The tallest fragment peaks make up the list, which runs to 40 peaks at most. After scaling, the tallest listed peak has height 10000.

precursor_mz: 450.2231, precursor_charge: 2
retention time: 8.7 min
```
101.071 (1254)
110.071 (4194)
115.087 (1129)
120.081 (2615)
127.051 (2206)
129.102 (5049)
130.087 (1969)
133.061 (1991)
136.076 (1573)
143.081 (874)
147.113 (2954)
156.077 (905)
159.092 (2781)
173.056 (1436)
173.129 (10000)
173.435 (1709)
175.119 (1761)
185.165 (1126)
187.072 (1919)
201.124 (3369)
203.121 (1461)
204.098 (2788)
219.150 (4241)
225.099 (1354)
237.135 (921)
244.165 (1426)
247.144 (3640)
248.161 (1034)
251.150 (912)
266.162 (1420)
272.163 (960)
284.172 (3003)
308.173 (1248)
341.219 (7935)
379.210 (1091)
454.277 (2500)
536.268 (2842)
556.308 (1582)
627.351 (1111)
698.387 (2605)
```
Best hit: GDSWAVHK (confidence 0.98)
Molecular formula: C40H58N12O12
Explained intensity: 27%
Bonds covered: 4 of 7
Precursor neutral mass: 898.432 Da
Labelled peaks:
* 147.113 = y1
* 284.172 = y2
* 454.277 = y4
* 173.056 = b2
* 129.102 = y1-18
* 130.087 = y1-17
* 266.162 = y2-18
* 110.071 = immonium H
* 159.092 = immonium W

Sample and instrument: Organism: Arabidopsis thaliana. Experimental condition: strain: T87 cell line; material: cultured cells; genotype: stably expressing 3xFLAG-10xHis-NRPE1 and GFP; extract: anti-FLAG affinity purified Pol V complex; medium: JPL3 medium. Proteins were proteolysed with trypsin. Spectra from Q Exactive, fragmentation method HCD.